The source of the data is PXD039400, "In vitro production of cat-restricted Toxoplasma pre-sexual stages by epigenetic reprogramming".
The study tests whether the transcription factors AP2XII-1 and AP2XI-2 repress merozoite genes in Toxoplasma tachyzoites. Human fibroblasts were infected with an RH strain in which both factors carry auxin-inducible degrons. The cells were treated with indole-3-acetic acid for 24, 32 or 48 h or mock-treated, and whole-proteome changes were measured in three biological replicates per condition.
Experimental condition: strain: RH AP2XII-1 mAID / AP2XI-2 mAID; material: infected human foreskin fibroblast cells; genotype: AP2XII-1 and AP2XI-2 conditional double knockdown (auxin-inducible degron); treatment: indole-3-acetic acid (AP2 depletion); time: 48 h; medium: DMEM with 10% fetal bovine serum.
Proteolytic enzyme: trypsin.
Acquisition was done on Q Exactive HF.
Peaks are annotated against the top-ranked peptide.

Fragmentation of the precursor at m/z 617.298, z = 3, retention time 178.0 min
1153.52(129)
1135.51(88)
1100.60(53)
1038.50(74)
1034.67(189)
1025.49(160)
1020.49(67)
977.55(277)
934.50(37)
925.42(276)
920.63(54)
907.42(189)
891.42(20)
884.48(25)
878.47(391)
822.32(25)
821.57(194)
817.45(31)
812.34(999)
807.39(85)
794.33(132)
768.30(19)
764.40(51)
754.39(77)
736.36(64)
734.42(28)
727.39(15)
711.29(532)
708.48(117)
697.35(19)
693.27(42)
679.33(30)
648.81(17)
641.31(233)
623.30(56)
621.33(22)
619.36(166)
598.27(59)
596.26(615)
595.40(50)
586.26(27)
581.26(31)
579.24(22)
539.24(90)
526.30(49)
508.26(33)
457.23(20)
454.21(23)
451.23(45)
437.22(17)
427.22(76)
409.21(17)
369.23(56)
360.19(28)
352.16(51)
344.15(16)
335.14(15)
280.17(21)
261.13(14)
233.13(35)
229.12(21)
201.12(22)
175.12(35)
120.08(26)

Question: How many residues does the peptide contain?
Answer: Residues: 17.

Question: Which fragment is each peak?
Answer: y1 = 175.12; y4 = 539.24; y5 = 596.26; y6 = 711.29; y7 = 812.34; y8 = 925.42; y9 = 1038.50; y10 = 1153.52; b7 = 697.35; y5-NH3 = 579.24; y6-H2O = 693.27; y7-H2O = 794.33; y8-H2O = 907.42; y8-H2O 2+ = 454.21; y9-H2O = 1020.49; y10-H2O = 1135.51; b4-H2O = 352.16; b5-H2O = 451.23; b6-NH3 = 581.26; int. TV = 201.12; int. VE = 229.12; int. EVD = 344.15; int. PTVE = 427.22; int. EVDL = 457.23; int. PTVEVD = 641.31; immonium F = 120.08

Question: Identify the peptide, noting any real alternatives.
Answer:
1) GNPTVEVDLLTDGGC[+57.0215]FR (near certain, 99%)

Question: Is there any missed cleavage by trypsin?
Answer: None present.

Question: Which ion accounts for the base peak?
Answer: m/z: 812.34 | Ion: y7 | Description: the last 7 residues (TDGGCFR), charge 1+

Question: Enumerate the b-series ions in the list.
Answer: b7.